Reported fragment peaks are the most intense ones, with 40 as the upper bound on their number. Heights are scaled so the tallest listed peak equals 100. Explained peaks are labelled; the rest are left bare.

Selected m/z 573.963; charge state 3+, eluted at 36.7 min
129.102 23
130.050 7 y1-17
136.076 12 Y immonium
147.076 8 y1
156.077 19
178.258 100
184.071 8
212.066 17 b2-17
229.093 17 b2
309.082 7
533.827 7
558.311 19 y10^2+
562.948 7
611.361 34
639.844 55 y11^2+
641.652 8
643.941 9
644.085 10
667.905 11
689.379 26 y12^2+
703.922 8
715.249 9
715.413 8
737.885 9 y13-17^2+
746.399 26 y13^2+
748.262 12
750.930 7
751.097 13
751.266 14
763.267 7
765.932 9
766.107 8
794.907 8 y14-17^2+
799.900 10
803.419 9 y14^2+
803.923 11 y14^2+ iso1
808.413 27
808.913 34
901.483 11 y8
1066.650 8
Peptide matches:
1. NNNVYTIAKRNVEGQ, probability 99%
PTMs: none; Matched intensity: 36%; From protein: AP-2 complex subunit beta (AP2B1, P63010); Location: 870-884; Organism: Homo sapiens; Observed mass: 1718.867 Da; Stretches of unproven order: T6-I7, A8-G14

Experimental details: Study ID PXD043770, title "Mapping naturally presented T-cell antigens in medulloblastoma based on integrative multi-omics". Derived from Homo sapiens. Sample conditions: material: brain tumor tissue; clinical group: medulloblastoma; extract: HLA class II immunoprecipitation (Tü39 and L243). The analysis was done without digesting the sample with a protease. The mass spectrometer used was Orbitrap Fusion Lumos, with HCD as the fragmentation method.